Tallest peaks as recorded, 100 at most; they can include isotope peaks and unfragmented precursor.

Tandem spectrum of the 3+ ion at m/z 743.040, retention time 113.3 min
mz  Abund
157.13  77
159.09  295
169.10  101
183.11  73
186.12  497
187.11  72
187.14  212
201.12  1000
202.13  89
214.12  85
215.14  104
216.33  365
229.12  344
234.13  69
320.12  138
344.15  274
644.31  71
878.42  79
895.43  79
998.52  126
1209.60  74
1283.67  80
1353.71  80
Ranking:
- DLDIENGIHM(+15.99)WVVSDNLLK [tentative, 60%]
- other [tentative, 40%]
Annotated peaks:
a2+: 201.12
b2+: 229.12
imm. W: 159.09
b3+: 344.15
y3++: 187.14
internal VS-H2O: 169.10
a2+ 13C: 202.13
internal VS: 187.11

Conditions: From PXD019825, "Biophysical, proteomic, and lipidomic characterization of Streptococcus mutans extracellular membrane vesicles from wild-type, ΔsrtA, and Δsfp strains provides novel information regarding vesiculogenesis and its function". Taxon: Streptococcus mutans serotype C. Sample conditions: material: cytoplasmic membrane; medium: Terleckyj defined medium; genotype: sfp deletion. Proteins were digested with trypsin. The instrument used was Q Exactive HF.